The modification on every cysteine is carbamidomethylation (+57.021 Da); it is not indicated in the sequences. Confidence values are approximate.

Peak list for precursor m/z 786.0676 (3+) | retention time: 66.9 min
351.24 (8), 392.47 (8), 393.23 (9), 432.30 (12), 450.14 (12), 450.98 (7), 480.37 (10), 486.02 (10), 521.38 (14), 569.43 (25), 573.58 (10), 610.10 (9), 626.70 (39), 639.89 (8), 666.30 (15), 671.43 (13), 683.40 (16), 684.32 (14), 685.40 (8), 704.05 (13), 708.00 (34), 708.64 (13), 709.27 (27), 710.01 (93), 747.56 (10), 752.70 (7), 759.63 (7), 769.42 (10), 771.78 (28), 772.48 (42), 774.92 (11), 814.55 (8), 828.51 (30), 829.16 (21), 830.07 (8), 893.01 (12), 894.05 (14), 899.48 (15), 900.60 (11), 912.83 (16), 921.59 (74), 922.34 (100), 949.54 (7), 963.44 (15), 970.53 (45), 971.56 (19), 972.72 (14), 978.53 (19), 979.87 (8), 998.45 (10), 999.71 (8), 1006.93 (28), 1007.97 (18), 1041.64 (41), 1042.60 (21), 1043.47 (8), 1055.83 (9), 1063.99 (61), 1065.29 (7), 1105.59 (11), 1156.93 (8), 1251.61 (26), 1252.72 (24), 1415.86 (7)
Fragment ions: y4 = 432.30; y9 2+ = 486.02; y10 2+ = 521.38; y5 = 569.43; y12 2+ = 626.70; b19 3+ or y6-NH3 = 666.30; y19 3+ = 671.43; y6 = 683.40; y13 2+ = 708.00; y21 3+ = 752.70; b8 = 814.55; y15 2+ = 828.51; y16 2+ = 893.01; y8 = 899.48; y8 13C = 900.60; y17 2+ = 921.59; b18 2+ = 963.44; y9 = 970.53; y9 13C = 971.56; b19 2+ = 998.45; y19 2+ = 1006.93; y10 = 1041.64; y10 13C = 1042.60; y20 2+ = 1063.99; b10 = 1105.59; y12 = 1251.61; y12 13C = 1252.72
Possible peptides:
1. TENGLGEIKYPLAADTNHAVSR, probability 0.99
Molecular formula: C101H162N30O35
Share of listed intensity explained: 50%
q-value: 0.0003
Species: Thermaerobacillus caldiproteolyticus
Observed mass: 2355.181 Da
Residues the ladder does not order: G4-L5, P11-L12, D15-T16, V20-R22

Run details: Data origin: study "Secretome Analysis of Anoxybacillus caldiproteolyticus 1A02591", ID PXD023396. The sample was prepared from Thermaerobacillus caldiproteolyticus. Secreted proteases of a thermophilic deep-sea hydrothermal vent bacterium were surveyed to understand its role in organic nitrogen degradation. The strain was grown in casein medium and the culture supernatant proteome was analysed in a single run. Sample details: strain: 1A02591; material: culture supernatant (secretome); medium: casein medium (0.3% casein, 0.2% yeast extract, artificial seawater, pH 7.5); time: 12 h growth at 55°C; extract: TCA/acetone precipitated proteins, trypsin digest; genome: JAEILW000000000. Enzyme: trypsin. Acquired on LTQ Orbitrap Elite with CID. MS2 resolution: low (0.5 m/z tolerance).